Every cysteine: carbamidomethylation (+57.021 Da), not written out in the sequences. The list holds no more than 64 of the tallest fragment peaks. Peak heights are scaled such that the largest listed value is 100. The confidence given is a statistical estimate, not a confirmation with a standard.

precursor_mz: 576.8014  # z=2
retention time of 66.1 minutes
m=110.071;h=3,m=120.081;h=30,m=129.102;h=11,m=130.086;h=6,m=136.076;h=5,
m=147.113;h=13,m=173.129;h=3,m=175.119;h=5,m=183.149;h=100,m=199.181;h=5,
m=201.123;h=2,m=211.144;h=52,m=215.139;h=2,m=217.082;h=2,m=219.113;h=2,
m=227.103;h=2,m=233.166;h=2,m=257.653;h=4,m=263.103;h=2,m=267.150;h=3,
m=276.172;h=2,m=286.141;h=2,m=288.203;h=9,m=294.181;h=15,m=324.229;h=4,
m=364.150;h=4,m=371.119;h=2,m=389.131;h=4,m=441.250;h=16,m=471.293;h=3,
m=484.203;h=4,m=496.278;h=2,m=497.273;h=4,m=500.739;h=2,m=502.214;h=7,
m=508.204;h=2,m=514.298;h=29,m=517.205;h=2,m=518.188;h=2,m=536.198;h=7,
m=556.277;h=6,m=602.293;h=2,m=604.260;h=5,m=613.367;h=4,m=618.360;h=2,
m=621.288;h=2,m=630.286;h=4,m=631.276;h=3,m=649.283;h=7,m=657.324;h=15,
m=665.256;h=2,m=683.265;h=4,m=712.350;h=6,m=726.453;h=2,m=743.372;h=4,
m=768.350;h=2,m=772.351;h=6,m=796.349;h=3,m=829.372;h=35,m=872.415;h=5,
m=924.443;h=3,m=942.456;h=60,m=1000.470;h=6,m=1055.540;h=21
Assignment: PLLGDTDFFK
Reliability: firm, 99%
Elemental formula: C55H81N11O16
Theoretical neutral mass: 1151.5863 Da
Intensity explained: 71%
Bond coverage: 9 of 9
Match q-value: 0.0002
Protein match: Methionine--tRNA ligase (metG, A0A857DEP2)
Protein positions: 470-479
Taxon: Dehalobacter restrictus
What each peak is:
ion	m/z
immonium F	120.081
y1-H2O	129.102
y1-NH3	130.086
y1	147.113
a2	183.149
b2	211.144
int. DT	217.082
int. DF	263.103
y2-H2O	276.172
int. LGD	286.141
y2	294.181
b3	324.229
int. TDF	364.150
int. GDTD	389.131
y3	441.250
b5	496.278
y4	556.277
y5	657.324
b7	712.350
y6	772.351
y7	829.372
y8-H2O	924.443
y8	942.456
y9	1055.540

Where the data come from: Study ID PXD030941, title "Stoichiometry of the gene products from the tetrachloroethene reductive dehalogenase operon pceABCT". The biological source of the sample is Dehalobacter restrictus. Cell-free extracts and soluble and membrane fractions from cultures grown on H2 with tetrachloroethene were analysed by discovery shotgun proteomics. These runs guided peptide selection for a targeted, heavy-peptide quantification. The proteins underwent trypsin digestion. These are HCD spectra acquired on Orbitrap Exploris 480.